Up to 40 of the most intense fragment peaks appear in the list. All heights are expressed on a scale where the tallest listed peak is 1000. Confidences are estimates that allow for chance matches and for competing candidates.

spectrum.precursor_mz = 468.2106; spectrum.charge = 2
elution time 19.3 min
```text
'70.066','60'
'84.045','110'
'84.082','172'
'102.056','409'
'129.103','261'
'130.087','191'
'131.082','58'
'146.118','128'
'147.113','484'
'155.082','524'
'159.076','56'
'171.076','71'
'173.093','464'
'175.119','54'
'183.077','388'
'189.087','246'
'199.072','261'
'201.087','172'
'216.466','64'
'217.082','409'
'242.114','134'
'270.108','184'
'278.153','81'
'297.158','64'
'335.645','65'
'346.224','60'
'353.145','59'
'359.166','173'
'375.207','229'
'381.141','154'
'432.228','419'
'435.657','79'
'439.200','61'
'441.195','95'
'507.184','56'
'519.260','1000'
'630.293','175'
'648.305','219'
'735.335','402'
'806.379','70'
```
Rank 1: EASESGPMK
P(correct): 0.99
Elemental formula: C37H62N10O16S; Error: +0.1 ppm; Intensity explained: 88%; Cleavages seen: 8 of 8; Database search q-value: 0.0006; Protein match: Glyceraldehyde-3-phosphate dehydrogenase (GAP, D7FSU9); Position in protein: 306-314; Species: Ectocarpus siliculosus; Residues whose order the peaks leave open: none
Labelled peaks: imm(P) = 70.07, imm(E-H2O) = 84.05, imm(K-NH3) = 84.08, a1 = 102.06, y1-H2O = 129.10, y1-NH3 = 130.09, internal-AS-CO = 131.08, y1 = 147.11, internal-GP = 155.08, internal-AS = 159.08, a2 = 173.09, b2-H2O = 183.08, internal-SE-CO = 189.09, internal-SE-H2O = 199.07, b2 = 201.09, internal-SE = 217.08, internal-SGP = 242.11, b3-H2O = 270.11, y2 = 278.15, y7-H2O^2 = 359.17, y3 = 375.21, y4 = 432.23, y5 = 519.26, y6-H2O = 630.29, y6 = 648.31, y7 = 735.34, y8 = 806.38

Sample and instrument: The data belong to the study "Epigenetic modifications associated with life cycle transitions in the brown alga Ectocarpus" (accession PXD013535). The sample was obtained from Ectocarpus siliculosus. Conditions of this sample: strain: Ec32; material: histones from isolated nuclei; extract: acid-extracted histones, SDS-PAGE gel band, protease digest. The proteins underwent trypsin digestion. Instrument used: Q Exactive HF-X. Fragmentation used: HCD.